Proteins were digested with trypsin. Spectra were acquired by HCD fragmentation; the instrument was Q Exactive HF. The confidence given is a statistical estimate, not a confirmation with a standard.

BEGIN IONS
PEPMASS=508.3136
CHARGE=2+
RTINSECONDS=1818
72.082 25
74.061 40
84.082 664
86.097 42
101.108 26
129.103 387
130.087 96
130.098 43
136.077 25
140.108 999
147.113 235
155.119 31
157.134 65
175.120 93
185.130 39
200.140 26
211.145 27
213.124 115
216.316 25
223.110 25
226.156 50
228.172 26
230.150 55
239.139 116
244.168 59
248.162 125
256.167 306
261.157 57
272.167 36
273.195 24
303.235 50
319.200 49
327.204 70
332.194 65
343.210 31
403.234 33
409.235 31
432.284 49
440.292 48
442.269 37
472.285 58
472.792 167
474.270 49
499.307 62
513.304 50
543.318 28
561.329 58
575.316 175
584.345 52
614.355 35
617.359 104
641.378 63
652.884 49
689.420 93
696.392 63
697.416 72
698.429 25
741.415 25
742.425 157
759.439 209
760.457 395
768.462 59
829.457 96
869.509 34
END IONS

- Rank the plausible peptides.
  AK(prop)AKELATK (confidence 0.90)

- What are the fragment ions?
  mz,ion
74.06,immonium T
84.08,immonium K-NH3
86.10,immonium L/I
101.11,immonium K
129.10,y1-H2O
130.09,y1-NH3
147.11,y1
228.17,a2
230.15,y2-H2O
239.14,b2-NH3
248.16,y2
256.17,b2
319.20,y3
327.20,b3
432.28,y4
442.27,internal AKEL
472.79,y8^2
499.31,p-H2O^2
513.30,internal K(prop)AKE
543.32,y5-H2O
561.33,y5
584.35,b5
689.42,y6
697.42,b6
760.46,y7
768.46,b7
869.51,b8

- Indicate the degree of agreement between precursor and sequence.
  m/z (calc) = 508.3109; error = +5.2 ppm.

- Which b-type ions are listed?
  b2, b3, b5, b6, b7 and b8.

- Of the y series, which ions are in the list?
  y1, y2, y3, y4, y5, y6, y7 and y8.